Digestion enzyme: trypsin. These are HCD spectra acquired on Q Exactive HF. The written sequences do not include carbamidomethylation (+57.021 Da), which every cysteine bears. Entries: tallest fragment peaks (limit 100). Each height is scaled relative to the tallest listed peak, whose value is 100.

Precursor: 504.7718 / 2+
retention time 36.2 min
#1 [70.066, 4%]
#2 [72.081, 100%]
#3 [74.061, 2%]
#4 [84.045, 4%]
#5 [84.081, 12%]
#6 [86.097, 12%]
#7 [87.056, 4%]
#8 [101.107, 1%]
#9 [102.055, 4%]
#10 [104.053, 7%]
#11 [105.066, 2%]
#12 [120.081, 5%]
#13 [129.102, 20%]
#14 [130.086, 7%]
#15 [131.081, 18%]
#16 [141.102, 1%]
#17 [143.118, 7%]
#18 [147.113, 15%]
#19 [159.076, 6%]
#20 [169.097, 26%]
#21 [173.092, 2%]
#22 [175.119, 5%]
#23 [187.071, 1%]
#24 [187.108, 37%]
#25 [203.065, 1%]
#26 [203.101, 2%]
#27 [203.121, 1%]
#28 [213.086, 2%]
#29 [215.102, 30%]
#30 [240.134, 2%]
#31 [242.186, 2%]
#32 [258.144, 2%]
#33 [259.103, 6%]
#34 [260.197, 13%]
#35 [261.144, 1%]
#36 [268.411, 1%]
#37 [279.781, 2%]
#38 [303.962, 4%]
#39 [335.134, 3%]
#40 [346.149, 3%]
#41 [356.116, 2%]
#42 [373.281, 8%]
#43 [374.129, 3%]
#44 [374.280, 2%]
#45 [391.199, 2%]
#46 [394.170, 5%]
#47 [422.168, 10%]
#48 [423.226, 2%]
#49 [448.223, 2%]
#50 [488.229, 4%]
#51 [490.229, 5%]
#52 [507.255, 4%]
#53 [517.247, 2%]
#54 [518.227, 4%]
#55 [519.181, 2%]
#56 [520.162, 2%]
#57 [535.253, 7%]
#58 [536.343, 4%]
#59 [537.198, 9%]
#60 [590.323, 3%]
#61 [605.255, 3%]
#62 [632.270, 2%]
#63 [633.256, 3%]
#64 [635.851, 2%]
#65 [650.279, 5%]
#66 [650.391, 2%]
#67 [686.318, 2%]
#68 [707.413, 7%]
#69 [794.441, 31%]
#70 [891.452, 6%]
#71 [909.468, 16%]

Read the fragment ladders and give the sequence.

The uncharged mass of the precursor at m/z 504.7718 (2+) is 1007.529 Da.

Starting from water plus a proton (19.018), the y series reads from the C-terminus:
y1 147.113: +128.095 = K
y2 260.197: +113.084 = L/I
y3 373.281: +113.084 = L/I
y4 536.343: +163.062 = Y
y5 650.391: +114.048 = N
y6 707.413: +57.022 = G
y7 794.441: +87.028 = S
y8 909.468: +115.027 = D
Gap from the last y ion to MH+: 99.07 = V

The match is the peptide VDSGNYILK. Its calculated mass is 1007.529 Da. The masses do not tell L from I, so that choice is not read from the ladders.

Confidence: very strong, 99%
Annotation:
ion	m/z
Imm-V	72.08
Imm-K-NH3	84.08
Imm-L/I	86.10
Imm-N	87.06
Imm-K	101.11
y1-H2O	129.10
y1-NH3	130.09
y1	147.11
a2	187.11
internal-DS	203.07
b2	215.10
y2-H2O	242.19
internal-SGN	259.10
y2	260.20
internal-GNY	335.13
y3	373.28
internal-DSGN	374.13
internal-NYI	391.20
internal-SGNY	422.17
y4	536.34
y5	650.39
y6	707.41
y7	794.44
y8-H2O	891.45
y8	909.47